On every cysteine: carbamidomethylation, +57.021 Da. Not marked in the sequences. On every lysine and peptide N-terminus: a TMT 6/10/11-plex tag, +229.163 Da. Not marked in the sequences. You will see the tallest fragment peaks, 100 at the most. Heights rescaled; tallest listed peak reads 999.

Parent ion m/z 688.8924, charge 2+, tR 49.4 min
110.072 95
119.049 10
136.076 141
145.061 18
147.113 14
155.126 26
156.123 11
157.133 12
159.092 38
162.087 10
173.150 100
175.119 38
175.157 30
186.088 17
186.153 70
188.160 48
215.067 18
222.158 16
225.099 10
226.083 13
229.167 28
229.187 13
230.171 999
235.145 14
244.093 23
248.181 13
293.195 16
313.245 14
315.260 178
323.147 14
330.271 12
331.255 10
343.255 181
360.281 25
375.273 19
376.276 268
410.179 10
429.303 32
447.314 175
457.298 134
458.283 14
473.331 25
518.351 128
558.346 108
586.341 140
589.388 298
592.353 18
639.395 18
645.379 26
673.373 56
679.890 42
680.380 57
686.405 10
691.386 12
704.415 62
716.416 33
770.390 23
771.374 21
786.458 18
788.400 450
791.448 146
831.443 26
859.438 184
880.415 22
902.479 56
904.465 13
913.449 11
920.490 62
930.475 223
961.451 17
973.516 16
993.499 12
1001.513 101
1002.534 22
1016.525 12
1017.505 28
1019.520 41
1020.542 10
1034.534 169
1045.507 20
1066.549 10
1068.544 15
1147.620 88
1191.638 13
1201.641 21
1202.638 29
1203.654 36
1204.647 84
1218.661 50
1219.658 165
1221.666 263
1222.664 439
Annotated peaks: y1 (376.276) | y2 (447.314) | y3 (518.351) | y4 (589.388) | y5 (704.415) | y6 (791.448) | y7 (920.490) | y8 (1034.534) | b1 (343.255) | b2 (457.298) | b3 (586.341) | b4 (673.373) | b5 (788.400) | b6 (859.438) | b7 (930.475) | b8 (1001.513) | y5-H2O (686.405) | y7-H2O (902.479) | y8-H2O (1016.525) | y8-NH3 (1017.505) | b5-H2O (770.390) | b5-NH3 (771.374) | b7-NH3 (913.449) | a1 (315.260) | a2 (429.303) | a3 (558.346) | a4 (645.379) | a6 (831.443) | a8 (973.516) | precursor-H2O 2+ (679.890) | precursor-NH3 2+ (680.380) | internal NE-H2O (226.083) | internal NE (244.093) | tag ion (230.171)
Likeliest peptide: LNESDAAAK (confident)
PTMs: only the fixed ones
Elemental formula: C53[13C]8H103N13[15N]2O20
Error: -0.8 ppm
Intensity explained: 65%
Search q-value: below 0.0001
Neutral mass: 1375.770 Da

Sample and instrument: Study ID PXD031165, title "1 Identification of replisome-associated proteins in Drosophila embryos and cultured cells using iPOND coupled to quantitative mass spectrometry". Sample source (organism): Drosophila melanogaster. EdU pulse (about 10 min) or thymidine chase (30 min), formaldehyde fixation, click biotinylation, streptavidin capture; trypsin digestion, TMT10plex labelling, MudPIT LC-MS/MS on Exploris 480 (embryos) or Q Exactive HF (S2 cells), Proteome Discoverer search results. Recorded for this sample: extract: iPOND streptavidin pull-down of EdU-labelled nascent chromatin; multiplexed conditions: EdU pulse and thymidine chase replicates. Proteins were subjected to digestion with trypsin. Note that fragmentation was by HCD.